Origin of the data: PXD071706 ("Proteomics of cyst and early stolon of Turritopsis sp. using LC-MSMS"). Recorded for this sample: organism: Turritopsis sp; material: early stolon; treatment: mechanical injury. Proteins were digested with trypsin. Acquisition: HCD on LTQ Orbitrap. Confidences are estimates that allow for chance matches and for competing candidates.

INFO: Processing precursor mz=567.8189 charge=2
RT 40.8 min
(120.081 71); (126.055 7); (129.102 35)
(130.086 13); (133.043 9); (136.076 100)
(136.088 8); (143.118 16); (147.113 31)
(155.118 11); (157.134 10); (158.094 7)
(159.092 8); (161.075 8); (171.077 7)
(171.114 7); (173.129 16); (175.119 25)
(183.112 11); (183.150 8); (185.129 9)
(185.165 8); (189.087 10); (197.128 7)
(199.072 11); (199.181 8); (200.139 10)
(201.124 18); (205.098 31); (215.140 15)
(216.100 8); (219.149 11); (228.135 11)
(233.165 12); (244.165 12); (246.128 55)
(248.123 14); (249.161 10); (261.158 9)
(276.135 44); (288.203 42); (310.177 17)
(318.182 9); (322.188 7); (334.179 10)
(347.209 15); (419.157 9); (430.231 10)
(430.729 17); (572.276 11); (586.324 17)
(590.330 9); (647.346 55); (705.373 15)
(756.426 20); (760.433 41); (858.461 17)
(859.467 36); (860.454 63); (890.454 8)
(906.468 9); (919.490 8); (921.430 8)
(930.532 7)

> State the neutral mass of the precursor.
It is 1133.623 Da, since (m/z − 1.00728) × 2 gives that value.

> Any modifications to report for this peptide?
No reportable modification.

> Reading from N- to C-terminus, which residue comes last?
Arginine [R].

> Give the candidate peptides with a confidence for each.
FGAVLGTLSGGR
Reliability: secure, 99%
Runners-up: none

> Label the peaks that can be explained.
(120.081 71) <immonium F>; (126.055 7) <?>; (129.102 35) <?>
(130.086 13) <?>; (133.043 9) <?>; (136.076 100) <?>
(136.088 8) <?>; (143.118 16) <?>; (147.113 31) <?>
(155.118 11) <?>; (157.134 10) <?>; (158.094 7) <y1-NH3>
(159.092 8) <?>; (161.075 8) <?>; (171.077 7) <?>
(171.114 7) <?>; (173.129 16) <?>; (175.119 25) <y1>
(183.112 11) <?>; (183.150 8) <?>; (185.129 9) <?>
(185.165 8) <?>; (189.087 10) <?>; (197.128 7) <?>
(199.072 11) <?>; (199.181 8) <?>; (200.139 10) <?>
(201.124 18) <?>; (205.098 31) <b2>; (215.140 15) <?>
(216.100 8) <?>; (219.149 11) <?>; (228.135 11) <GAV internal>
(233.165 12) <?>; (244.165 12) <?>; (246.128 55) <?>
(248.123 14) <?>; (249.161 10) <?>; (261.158 9) <?>
(276.135 44) <b3>; (288.203 42) <?>; (310.177 17) <?>
(318.182 9) <?>; (322.188 7) <?>; (334.179 10) <?>
(347.209 15) <?>; (419.157 9) <?>; (430.231 10) <?>
(430.729 17) <?>; (572.276 11) <?>; (586.324 17) <?>
(590.330 9) <y6>; (647.346 55) <y7>; (705.373 15) <?>
(756.426 20) <?>; (760.433 41) <y8>; (858.461 17) <?>
(859.467 36) <?>; (860.454 63) <?>; (890.454 8) <?>
(906.468 9) <?>; (919.490 8) <?>; (921.430 8) <?>
(930.532 7) <y10>

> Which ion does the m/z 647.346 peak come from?
mz=647.346; ion=y7; description=the last 7 residues (GTLSGGR), charge 1+

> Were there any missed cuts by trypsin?
No missed cleavages.